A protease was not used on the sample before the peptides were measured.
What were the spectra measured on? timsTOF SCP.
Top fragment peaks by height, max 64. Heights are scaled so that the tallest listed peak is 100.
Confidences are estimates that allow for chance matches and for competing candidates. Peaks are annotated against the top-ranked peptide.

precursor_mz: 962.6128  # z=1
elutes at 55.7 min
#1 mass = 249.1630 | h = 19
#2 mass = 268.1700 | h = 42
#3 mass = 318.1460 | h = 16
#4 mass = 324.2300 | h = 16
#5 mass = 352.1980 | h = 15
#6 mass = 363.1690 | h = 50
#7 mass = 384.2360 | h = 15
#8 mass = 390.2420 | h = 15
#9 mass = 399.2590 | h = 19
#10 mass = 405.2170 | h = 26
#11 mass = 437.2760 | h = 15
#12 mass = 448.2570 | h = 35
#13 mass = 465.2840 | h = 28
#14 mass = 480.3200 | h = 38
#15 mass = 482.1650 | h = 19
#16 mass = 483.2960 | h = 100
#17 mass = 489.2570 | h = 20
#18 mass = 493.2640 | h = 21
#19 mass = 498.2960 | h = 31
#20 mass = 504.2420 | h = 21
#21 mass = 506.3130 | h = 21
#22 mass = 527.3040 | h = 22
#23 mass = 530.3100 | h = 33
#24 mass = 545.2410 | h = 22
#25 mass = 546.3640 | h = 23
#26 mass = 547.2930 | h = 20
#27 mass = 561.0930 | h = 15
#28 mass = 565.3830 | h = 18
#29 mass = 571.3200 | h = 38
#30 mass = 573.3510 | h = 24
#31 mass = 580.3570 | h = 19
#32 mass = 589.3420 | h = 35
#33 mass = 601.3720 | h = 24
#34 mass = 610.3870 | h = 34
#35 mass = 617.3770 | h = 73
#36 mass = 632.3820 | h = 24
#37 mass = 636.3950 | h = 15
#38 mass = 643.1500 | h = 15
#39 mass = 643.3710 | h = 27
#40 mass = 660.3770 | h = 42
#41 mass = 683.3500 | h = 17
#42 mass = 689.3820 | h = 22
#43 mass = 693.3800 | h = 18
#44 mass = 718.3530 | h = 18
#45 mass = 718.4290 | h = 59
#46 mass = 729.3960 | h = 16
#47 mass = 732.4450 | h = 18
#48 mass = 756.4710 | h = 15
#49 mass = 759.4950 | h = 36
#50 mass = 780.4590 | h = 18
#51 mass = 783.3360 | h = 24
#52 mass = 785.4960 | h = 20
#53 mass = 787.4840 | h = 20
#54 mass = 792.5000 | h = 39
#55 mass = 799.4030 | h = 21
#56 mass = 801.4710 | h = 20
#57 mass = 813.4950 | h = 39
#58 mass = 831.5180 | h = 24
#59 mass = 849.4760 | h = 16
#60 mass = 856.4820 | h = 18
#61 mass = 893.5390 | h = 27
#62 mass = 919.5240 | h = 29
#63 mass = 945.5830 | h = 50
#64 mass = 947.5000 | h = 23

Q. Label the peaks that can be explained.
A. 483.30 = y4+ | 792.50 = y7+ +PLV | 268.17 = b3+ +GLP | 480.32 = b5+ +LV | 617.38 = b6+ +H | 718.43 = b7+ +T | 831.52 = b8+ +L | 465.28 = y4-H2O+ | 813.50 = b8-H2O+ | 945.58 = p-NH3+ | 324.23 = internal-LPL | 352.20 = internal-HTL

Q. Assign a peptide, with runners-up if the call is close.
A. GLPLVHTLI
Est. probability: 99%

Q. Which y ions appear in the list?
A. y4 and y7.

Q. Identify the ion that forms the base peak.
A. What appears at m/z 483.2960 is y4+, namely the last 4 residues (HTLI), charge 1+.

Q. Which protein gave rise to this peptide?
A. Cystic fibrosis transmembrane conductance regulator (CFTR, P13569), residues 934 to 942.

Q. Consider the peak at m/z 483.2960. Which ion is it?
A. What appears at m/z 483.2960 is y4+, namely the last 4 residues (HTLI), charge 1+.